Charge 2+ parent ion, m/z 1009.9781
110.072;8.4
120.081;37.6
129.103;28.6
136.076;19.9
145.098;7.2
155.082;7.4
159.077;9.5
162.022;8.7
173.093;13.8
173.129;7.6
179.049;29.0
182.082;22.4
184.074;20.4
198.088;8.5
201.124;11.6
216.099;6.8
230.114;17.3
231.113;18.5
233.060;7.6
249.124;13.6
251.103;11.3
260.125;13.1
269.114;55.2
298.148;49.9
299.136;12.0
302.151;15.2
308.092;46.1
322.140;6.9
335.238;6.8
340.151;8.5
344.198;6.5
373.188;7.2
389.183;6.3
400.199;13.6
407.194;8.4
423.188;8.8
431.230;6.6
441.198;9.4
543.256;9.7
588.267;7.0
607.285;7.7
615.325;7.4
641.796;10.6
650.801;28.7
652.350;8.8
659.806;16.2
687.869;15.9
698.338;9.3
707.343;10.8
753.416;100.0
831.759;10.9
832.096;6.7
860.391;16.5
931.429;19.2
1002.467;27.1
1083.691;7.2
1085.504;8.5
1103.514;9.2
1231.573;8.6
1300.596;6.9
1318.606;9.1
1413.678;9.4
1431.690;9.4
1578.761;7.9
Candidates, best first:
1. YVHTGSSGAAATQSLFTASY (99%)
PTMs: none
Calculated mass: 2017.9381 Da
Precursor error: +1.7 ppm
Protein match: Fructose-bisphosphate aldolase B (Aldob, Q91Y97)
Position in protein: 343-362
Protein's organism: Mus musculus
Order not fixed by the main ion series: Y1-H3, T4-A9
Assignments: {"immonium H": 110.072, "immonium F": 120.081, "immonium Y": 136.076, "int. AT-CO": 145.098, "int. AT-H2O": 155.082, "int. TG": 159.077, "int. AT": 173.093, "int. SL-CO": 173.129, "y1": 182.082, "int. QS-H2O": 198.088, "int. SL": 201.124, "int. QS": 216.099, "int. TQ": 230.114, "int. FT-H2O": 231.113, "int. FT": 249.124, "y2-H2O": 251.103, "int. TAS": 260.125, "y2": 269.114, "y3-H2O": 322.140, "y3": 340.151, "b3": 400.199, "int. FTAS": 407.194, "y4-H2O": 423.188, "y4": 441.198, "b12-H2O++": 543.256, "y5": 588.267, "b13-H2O++": 607.285, "b14-H2O++": 650.801, "b14++": 659.806, "b15-H2O++": 707.343, "b9": 860.391, "b10": 931.429, "b11": 1002.467, "b12-H2O": 1085.504, "b12": 1103.514, "b13": 1231.573, "b14-H2O": 1300.596, "b14": 1318.606, "b15-H2O": 1413.678, "b15": 1431.690, "b16": 1578.761}

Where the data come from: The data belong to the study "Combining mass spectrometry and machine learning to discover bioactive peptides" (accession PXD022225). The sample material stems from Mus musculus. The analysis was done without digesting the sample with a protease. How were the ions fragmented? By HCD.